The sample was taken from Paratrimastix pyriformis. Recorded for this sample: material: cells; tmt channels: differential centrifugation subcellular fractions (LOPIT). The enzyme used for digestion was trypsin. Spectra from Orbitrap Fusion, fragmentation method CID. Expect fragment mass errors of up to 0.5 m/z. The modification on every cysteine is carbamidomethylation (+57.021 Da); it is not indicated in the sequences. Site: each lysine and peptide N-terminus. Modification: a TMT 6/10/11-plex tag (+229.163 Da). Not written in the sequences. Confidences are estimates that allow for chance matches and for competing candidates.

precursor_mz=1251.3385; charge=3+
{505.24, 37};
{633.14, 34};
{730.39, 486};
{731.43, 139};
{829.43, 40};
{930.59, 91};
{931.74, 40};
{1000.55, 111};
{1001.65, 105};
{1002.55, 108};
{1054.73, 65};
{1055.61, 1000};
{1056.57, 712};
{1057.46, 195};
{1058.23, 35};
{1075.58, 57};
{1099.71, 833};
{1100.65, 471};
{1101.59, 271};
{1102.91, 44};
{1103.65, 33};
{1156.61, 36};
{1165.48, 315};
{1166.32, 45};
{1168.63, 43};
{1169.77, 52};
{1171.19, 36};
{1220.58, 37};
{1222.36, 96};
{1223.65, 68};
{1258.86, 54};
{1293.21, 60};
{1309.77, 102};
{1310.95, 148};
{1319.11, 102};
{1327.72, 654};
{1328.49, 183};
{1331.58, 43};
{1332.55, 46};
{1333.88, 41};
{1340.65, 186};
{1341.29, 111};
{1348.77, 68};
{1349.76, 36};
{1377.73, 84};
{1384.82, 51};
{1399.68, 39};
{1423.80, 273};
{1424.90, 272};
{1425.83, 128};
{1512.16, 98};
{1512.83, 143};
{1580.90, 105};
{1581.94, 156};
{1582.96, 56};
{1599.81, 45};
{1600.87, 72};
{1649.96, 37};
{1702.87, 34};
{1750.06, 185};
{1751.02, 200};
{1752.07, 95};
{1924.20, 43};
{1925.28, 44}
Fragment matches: 505.24 = y2 | 730.39 = y4 | 829.43 = y5 | 1055.61 = y7 | 1384.82 = y10 | 1165.48 = y19^2 | 1222.36 = y20^2 | 1000.55 = b6 | 1099.71 = b7 | 1309.77 = b9 | 1423.80 = b10 | 1750.06 = b13 | 1075.58 = b17^2 | 1512.16 = b25^2 | 731.43 = y4 isotope | 1056.57 = y7 isotope | 1100.65 = b7 isotope | 1424.90 = b10 isotope | 1751.02 = b13 isotope
Best candidate: LEWDQVVPLNPQTPGFVAFESLPEVPQEK
Chance of being right: 90%
Formula: C169[13C]8H269N37[15N]2O50; Protein's organism: Paratrimastix pyriformis; Neutral mass: 3750.994 Da